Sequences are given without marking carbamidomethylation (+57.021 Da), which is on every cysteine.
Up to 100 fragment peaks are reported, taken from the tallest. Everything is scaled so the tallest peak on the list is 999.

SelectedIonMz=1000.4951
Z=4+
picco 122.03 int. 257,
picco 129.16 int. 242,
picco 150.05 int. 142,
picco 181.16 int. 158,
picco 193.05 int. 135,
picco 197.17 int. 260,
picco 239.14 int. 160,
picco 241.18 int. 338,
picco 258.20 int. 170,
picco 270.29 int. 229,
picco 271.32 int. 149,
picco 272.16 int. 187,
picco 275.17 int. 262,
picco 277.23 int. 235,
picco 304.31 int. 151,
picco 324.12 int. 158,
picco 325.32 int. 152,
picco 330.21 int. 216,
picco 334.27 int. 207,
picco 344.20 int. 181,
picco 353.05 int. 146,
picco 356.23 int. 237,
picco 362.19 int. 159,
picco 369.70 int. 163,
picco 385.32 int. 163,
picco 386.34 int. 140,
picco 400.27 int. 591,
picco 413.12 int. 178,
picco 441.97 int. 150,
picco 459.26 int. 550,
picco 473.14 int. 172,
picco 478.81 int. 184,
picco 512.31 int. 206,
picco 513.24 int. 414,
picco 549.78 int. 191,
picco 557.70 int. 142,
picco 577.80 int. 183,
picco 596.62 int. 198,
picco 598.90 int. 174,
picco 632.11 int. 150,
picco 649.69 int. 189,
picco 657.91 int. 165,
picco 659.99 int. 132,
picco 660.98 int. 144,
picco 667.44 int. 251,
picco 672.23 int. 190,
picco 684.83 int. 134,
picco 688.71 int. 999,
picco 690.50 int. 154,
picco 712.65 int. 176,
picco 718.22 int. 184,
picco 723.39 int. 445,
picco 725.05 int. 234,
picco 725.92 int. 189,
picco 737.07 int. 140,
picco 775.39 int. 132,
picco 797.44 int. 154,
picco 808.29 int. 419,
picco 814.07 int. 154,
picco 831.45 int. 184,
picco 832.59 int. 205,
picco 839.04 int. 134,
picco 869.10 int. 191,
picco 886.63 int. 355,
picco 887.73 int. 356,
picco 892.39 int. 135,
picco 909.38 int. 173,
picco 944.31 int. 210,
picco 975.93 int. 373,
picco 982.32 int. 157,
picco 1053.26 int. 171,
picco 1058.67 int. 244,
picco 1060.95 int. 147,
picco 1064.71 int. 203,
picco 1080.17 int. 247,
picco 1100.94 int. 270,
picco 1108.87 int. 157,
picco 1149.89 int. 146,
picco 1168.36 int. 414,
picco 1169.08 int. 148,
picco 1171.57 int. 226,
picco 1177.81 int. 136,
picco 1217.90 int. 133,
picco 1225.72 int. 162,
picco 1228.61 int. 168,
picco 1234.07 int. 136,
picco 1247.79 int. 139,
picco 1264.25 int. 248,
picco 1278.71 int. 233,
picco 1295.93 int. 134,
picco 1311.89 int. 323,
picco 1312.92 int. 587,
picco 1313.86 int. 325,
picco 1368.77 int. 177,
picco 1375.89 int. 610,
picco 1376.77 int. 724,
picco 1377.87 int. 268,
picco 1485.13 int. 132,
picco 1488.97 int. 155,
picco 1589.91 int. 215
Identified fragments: 129.16: a1, 239.14: b2-NH3, 272.16: y2, 362.19: b6^2, 385.32: b3, 400.27: y3, 459.26: y8^2, 513.24: b4, 684.83: b13-H3PO4^2, 688.71: y12^2, 723.39: b6, 886.63: b7, 975.93: parent-H3PO4^4, 1171.57: b10, 1228.61: b11, 1278.71: y11, 1312.92: b24^2, 1368.77: b13-H3PO4, 1375.89: y12, 1488.97: y13, 1589.91: y30-H3PO4^2
Call: RVEQPLYGLDGS[Phospho]AAKEATEEQSALPTLM[Oxidation]SVM[Oxidation]LAKPR - 45%; or RVEQPLYGLDGSAAKEAT[Phospho]EEQSALPTLM[Oxidation]SVM[Oxidation]LAKPR - 30%; or RVEQPLYGLDGSAAKEATEEQS[Phospho]ALPTLM[Oxidation]SVM[Oxidation]LAKPR - 25%
Localization is not certain.
Protein match: Serine/threonine-protein kinase tousled-like 2 (TLK2, Q86UE8)
Location: 123-158
Taxon: Homo sapiens
Precursor neutral mass: 3997.951 Da

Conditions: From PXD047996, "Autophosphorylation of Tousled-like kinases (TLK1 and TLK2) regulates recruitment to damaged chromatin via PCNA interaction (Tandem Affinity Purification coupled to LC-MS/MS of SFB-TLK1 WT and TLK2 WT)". Sample source (organism): Homo sapiens. Conditions of this sample: strain: HEK293T; material: cell lysate, soluble fraction; genotype: overexpression of SFB-tagged TLK2 wild type; treatment: bait SFB-TLK2; time: 24 hours after transfection; medium: DMEM with 10% fetal bovine serum; extract: tandem affinity purification (streptavidin, S-protein). MS/MS acquired on Orbitrap Fusion. Expect fragment mass errors of up to 0.5 m/z.